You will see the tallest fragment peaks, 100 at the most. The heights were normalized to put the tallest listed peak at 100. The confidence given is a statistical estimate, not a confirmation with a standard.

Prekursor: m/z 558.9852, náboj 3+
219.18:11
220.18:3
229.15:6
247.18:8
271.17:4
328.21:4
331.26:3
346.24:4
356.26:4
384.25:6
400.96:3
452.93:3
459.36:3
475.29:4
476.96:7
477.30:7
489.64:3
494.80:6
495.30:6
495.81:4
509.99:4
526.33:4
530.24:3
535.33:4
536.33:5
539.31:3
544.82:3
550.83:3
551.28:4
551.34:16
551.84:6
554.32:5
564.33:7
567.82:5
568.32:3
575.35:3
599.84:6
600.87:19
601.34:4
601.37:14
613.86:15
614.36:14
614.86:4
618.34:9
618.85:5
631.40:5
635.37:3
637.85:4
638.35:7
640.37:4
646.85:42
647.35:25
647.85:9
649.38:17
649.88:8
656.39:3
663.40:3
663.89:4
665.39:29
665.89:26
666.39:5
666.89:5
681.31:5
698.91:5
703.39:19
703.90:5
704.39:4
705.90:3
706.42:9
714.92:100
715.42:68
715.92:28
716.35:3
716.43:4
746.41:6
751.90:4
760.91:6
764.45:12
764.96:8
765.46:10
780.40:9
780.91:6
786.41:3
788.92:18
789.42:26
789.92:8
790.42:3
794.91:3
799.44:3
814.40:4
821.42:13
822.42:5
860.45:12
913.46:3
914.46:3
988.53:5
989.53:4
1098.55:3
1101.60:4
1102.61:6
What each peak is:
- 331.26: y3 +KAL
- 459.36: y4 +K
- 631.40: y6 +DG
- 746.41: y7 +D
- 860.45: y8 +N
- 988.53: y9 +K
- 1101.60: y10 +I
- 551.34: y10^2+
- 600.87: y11^2+ +V
- 665.39: y12^2+ +E
- 714.92: y13^2+ +V
- 764.45: y14^2+ +V
- 247.18: b2 +FV
- 346.24: b3 +V
- 475.29: b4 +E
- 614.36: y6-NH3
- 219.18: a2
- 989.53: y9 isotope
Potential peptides:
1. FVVEVIKNDDGKKAL | 0.99
Formula: C76H127N19O23
Mass error: -0.9 ppm
Explained intensity: 28%
Cleavages seen: 11 of 14
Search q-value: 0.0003
Protein: Complement component 1 Q subcomponent-binding protein, mitochondrial (C1QBP, Q07021)
Taxon: Homo sapiens
Measured neutral mass: 1673.934 Da
Order taken from the database: D10-G11, K13-L15

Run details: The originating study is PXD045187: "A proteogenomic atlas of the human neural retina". Species of origin: Homo sapiens. Sample details: material: neural retina; clinical group: healthy (no visual impairment). Proteins were digested with chymotrypsin. Instrument = timsTOF Pro 2. MS2 resolution: low (0.5 m/z tolerance).